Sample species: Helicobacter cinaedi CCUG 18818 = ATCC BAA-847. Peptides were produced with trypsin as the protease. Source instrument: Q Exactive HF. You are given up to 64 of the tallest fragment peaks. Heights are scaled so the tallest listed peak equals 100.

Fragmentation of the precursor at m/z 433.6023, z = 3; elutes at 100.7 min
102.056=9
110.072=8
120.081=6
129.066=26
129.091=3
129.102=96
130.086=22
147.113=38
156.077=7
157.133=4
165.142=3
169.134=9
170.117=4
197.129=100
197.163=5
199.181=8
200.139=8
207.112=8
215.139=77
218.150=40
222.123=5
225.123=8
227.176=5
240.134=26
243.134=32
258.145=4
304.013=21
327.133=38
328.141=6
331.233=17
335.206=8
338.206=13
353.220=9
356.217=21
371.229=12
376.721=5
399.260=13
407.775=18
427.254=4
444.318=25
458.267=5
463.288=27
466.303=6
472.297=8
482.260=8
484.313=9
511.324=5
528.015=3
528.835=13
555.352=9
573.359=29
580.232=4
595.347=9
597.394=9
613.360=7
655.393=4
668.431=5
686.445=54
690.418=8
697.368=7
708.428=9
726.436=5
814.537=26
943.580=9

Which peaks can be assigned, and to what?
147.11,y1+ +K
218.15,y2+ +A
331.23,y3+ +L
444.32,y4+ +L
573.36,y5+ +E
686.45,y6+ +L
814.54,y7+ +K
407.78,y7++
943.58,y8+ +E
472.30,y8++
528.84,y9++ +L
243.13,b2+ +EI
356.22,b3+ +L
613.36,b5+ +EK
726.44,b6+ +L
129.10,y1-H2O+
130.09,y1-NH3+
200.14,y2-H2O+
555.35,y5-H2O+
668.43,y6-H2O+
399.26,y7-NH3++
463.29,y8-H2O++
225.12,b2-H2O+
338.21,b3-H2O+
595.35,b5-H2O+
708.43,b6-H2O+
102.06,a1+
215.14,a2+
199.18,int IL-CO
227.18,int IL
240.13,int EK-H2O
258.15,int EK
353.22,int LEK-H2O
371.23,int LEK
427.25,int ELLA
484.31,int ILEK

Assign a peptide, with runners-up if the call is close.
EILEKLELLAK (high)

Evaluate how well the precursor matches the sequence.
The calculated value is m/z 433.6025, and the resulting error is -0.5 ppm.